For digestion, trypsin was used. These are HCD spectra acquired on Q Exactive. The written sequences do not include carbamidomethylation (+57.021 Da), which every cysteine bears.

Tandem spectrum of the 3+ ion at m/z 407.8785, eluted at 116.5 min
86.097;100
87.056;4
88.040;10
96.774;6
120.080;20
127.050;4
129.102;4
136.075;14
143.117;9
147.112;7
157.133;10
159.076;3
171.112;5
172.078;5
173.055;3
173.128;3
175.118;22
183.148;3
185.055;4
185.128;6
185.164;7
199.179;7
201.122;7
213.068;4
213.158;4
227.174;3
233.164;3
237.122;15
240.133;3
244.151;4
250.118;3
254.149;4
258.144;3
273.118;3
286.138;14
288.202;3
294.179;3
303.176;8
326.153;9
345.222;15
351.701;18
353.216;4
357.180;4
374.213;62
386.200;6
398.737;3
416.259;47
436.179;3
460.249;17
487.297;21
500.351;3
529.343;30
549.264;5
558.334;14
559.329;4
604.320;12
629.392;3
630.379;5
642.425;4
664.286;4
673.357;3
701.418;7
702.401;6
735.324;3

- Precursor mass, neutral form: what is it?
  Evaluating 3 × (m/z − 1.00728) gives 1220.614 Da.

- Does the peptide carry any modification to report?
  The answer is no.

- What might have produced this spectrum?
  1. LSANYDAIAQR, probability 99%

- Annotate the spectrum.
  175.12 = y1+, 303.18 = y2+, 374.21 = y3+, 487.30 = y4+, 244.15 = y4++, 558.33 = y5+, 673.36 = y6+, 201.12 = b2+, 386.20 = b4+, 549.26 = b5+, 664.29 = b6+, 735.32 = b7+, 254.15 = b3-H2O+, 173.13 = a2+, 157.13 = internal AI-CO, 159.08 = internal SA, 185.13 = internal AI, 273.12 = internal SAN, 436.18 = internal SANY, 86.10 = imm(L/I), 87.06 = imm(N), 88.04 = imm(D), 136.08 = imm(Y)

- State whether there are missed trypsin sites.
  Zero.

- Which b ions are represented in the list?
  b2, b4, b5, b6 and b7.